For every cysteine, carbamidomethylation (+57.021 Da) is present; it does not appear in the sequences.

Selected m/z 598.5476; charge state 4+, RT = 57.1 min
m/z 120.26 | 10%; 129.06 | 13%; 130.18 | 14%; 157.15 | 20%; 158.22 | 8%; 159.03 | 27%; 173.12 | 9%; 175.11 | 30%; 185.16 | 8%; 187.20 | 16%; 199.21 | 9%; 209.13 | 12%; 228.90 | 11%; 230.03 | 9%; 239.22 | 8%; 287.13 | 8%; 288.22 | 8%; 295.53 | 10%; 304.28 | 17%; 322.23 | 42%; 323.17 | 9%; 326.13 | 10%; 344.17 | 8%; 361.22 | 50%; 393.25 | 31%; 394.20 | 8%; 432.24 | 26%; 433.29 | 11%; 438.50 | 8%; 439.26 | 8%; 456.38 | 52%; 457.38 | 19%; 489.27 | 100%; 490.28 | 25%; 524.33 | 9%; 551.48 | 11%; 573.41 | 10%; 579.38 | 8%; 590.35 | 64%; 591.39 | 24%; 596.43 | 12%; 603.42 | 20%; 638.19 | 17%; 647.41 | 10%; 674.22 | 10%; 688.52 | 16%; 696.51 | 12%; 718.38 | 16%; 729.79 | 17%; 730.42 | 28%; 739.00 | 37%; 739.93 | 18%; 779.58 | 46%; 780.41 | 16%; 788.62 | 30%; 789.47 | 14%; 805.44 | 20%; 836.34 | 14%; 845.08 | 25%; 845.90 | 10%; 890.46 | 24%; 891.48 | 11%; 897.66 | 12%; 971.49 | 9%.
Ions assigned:
- 157.15: a2+ or y1-H2O+
- 159.03: imm W
- 175.11: y1+
- 185.16: b2+
- 287.13: y2-NH3+
- 304.28: y2+
- 322.23: b3+
- 344.17: y3-NH3+
- 361.22: y3+
- 393.25: b4+
- 394.20: b4+ M+1
- 432.24: y4+
- 433.29: y4+ M+1
- 489.27: y5+
- 490.28: y5+ M+1
- 579.38: b5+
- 590.35: y6+
- 591.39: y6+ M+1
- 688.52: b12++
- 739.00: b13++
- 779.58: b14-H2O++
- 788.62: b14++
- 845.08: b15++
Suggested sequence: ALHAWENDDSVHTVLLTGAGER [secure]
PTMs: none | Bonds covered: 14 of 21 | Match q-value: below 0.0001 | Source protein: 3-hydroxyisobutyryl-CoA hydrolase (echA9, I7GDU3) | Observed mass: 2390.161 Da | Stretches of unproven order: A1-L2, E6-H12

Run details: This sample is of Mycolicibacterium smegmatis origin. The sample: material: whole cells; medium: Middlebrook 7H9; time: mid-exponential phase (OD600 0.8); genotype: wild type. Enzyme: trypsin. Run on Orbitrap Fusion. Expect fragment mass errors of up to 0.5 m/z.